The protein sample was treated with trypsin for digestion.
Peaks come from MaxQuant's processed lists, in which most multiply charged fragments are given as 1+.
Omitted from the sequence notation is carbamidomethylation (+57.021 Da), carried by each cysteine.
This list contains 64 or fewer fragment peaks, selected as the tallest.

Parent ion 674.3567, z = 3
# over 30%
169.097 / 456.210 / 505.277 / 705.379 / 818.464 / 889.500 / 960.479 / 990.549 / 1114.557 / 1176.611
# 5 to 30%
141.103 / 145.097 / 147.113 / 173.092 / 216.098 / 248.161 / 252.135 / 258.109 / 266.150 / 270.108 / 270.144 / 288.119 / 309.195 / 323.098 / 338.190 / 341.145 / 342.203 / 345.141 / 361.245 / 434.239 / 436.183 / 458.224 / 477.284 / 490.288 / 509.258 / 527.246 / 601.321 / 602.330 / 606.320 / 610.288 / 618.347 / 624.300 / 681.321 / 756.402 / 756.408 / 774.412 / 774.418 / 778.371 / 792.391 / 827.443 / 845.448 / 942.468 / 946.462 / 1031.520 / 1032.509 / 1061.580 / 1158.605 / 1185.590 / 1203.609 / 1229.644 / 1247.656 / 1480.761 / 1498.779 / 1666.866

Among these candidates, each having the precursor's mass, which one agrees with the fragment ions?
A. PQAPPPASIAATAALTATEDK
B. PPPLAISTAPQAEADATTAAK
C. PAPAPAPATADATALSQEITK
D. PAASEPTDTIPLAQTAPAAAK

Pick C, PAPAPAPATADATALSQEITK. For the b and y ions, the match counts are 1 for A, 2 for B, 22 for C and 4 for D.

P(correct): 99%
Peaks accounted for: {"141.103": "a2", "145.097": "int. AT-CO", "147.113": "y1", "169.097": "b2", "173.092": "int. AT", "216.098": "int. SQ", "248.161": "y2", "252.135": "int. PAT-H2O", "258.109": "int. QE", "266.150": "b3", "270.108": "int. TAD-H2O", "270.144": "int. PAT", "288.119": "int. TAD", "345.141": "int. SQE", "361.245": "y3", "434.239": "b5", "456.210": "int. PATAD", "458.224": "int. LSQE", "477.284": "a6", "490.288": "y4", "505.277": "b6", "527.246": "int. PATADA", "601.321": "y5-NH3", "602.330": "b7", "618.347": "y5", "705.379": "y6", "756.402": "b9-H2O", "774.412": "b9", "818.464": "y7", "827.443": "b10-H2O", "845.448": "b10", "889.500": "y8", "942.468": "b11-H2O", "960.479": "b11", "990.549": "y9", "1031.520": "b12", "1061.580": "y10", "1114.557": "b13-H2O", "1158.605": "y11-H2O", "1176.611": "y11", "1185.590": "b14-H2O", "1203.609": "b14", "1229.644": "y12-H2O", "1247.656": "y12", "1498.779": "y15-H2O", "1666.866": "y17-H2O"}